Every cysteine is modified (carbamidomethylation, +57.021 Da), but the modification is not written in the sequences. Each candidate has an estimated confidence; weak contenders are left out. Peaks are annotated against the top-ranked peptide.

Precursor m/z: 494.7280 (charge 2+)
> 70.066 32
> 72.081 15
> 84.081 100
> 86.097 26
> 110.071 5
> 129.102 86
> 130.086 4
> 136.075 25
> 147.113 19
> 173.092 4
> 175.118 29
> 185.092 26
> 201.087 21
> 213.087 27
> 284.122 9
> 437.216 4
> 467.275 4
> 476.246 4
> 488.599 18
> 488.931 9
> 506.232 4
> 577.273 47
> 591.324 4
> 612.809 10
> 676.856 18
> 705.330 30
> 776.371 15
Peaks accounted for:
- y1, 175.118
- y4, 506.232
- y5, 577.273
- y6, 705.330
- y7, 776.371
- y8^2, 437.216
- b2, 213.087
- b3, 284.122
- a2, 185.092
- immonium P, 70.066
Top candidate: DPAQAEAMR
Estimated confidence: secure
Mods: none; Bond coverage: 6 of 8; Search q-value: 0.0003; From protein: Glycerol-3-phosphate dehydrogenase [NAD(P)+] (gpsA, Q88FC9); Residues: 36-44; Species: Pseudomonas putida; Precursor neutral mass: 987.441 Da; Residues the ladder does not order: E6-M8

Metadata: The specimen is from Pseudomonas putida KT2440. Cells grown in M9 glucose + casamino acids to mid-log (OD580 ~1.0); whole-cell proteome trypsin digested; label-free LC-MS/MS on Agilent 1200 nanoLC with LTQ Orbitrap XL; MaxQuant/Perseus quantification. Sample details: strain: PaW85 (KT2440 isogenic); material: whole cells; genotype: truA deletion; medium: M9 glucose + casamino acids; time: mid-log phase. Enzymatic digestion was performed using trypsin. Acquisition was done on LTQ Orbitrap XL.